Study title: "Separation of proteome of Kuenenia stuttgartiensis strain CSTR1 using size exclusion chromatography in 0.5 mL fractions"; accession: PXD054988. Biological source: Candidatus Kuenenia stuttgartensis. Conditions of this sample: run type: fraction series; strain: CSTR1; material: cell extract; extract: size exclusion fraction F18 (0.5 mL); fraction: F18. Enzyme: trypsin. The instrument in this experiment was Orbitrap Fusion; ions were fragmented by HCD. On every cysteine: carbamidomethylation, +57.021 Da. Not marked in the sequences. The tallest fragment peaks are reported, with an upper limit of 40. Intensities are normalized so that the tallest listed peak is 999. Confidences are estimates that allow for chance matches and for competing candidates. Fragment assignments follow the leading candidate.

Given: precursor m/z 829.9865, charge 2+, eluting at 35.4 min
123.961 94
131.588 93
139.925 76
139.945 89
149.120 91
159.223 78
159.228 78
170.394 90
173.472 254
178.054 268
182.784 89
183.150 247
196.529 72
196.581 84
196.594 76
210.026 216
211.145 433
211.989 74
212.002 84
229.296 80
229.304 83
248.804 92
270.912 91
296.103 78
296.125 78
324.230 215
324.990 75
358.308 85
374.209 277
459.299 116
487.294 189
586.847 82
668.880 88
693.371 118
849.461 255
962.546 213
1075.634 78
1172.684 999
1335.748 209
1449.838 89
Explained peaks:
183.150 → a2
211.145 → b2
324.230 → b3
374.209 → int PIY
459.299 → a4
487.294 → b4
586.847 → y11 2+
693.371 → y6
849.461 → y8
962.546 → y9
1075.634 → y10
1172.684 → y11
1335.748 → y12
Matches:
- IPIYPILGVGSNLFR [confident]
PTMs: none | Formula: C80H127N19O19 | Calculated mass: 1657.9556 Da | Precursor error: +1.7 ppm | Backbone bonds with an ion: 7 of 14 | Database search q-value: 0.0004 | Protein: Phosphoenolpyruvate carboxylase (ppcA, Q1PXR4) | Position in protein: 248-262 | Protein's organism: Kuenenia stuttgartiensis | Order not shown by the fragments: I1-P2, G8-V9, G10-R15